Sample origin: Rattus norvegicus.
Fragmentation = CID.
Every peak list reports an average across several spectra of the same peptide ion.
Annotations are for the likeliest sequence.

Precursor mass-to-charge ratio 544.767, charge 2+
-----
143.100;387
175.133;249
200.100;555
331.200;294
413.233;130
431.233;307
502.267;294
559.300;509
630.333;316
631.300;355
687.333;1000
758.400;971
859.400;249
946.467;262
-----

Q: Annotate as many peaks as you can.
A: {"431.233": "y5", "502.267": "y6 +A", "559.300": "y7 +G", "630.333": "y8 +A", "687.333": "y9 +G", "758.400": "y10 +A", "946.467": "y12 +GM", "200.100": "b3 +AAG"}

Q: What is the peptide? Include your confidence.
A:
1. AAGMAGAGAGAGAR: confident, 99%

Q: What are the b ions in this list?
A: b3.

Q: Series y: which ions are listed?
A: y5, y6, y7, y8, y9, y10 and y12.

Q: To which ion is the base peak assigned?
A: What appears at m/z 687.333 is y9, namely the last 9 residues (GAGAGAGAR), charge 1+.

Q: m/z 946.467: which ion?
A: mz=946.467; ion=y12; description=the last 12 residues (GMAGAGAGAGAR), charge 1+